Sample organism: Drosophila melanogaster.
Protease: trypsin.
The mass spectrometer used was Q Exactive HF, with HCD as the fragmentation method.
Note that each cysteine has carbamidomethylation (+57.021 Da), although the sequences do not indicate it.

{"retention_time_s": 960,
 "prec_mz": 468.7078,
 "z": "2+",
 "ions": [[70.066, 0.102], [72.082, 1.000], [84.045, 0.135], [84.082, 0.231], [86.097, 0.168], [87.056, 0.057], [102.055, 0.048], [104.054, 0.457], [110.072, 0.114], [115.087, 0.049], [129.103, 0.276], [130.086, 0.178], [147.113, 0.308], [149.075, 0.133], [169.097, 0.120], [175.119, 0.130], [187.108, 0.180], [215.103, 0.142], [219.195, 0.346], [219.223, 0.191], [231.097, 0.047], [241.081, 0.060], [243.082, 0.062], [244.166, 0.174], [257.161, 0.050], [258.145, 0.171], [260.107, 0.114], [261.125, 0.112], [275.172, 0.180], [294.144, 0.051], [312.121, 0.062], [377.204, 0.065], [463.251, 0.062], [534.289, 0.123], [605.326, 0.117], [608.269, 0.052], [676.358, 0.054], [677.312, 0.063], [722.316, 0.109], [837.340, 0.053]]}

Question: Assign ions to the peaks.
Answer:
72.082  immonium V
84.045  immonium E-H2O
84.082  immonium K-NH3
87.056  immonium N
102.055  immonium E
129.103  y1-H2O
130.086  y1-NH3
147.113  y1
187.108  a2
215.103  b2
258.145  y2-H2O
312.121  b3-NH3
377.204  y3
608.269  y5
722.316  y6
837.340  y7

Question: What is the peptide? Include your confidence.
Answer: VDNACTEK (99%)

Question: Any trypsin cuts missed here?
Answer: There are none.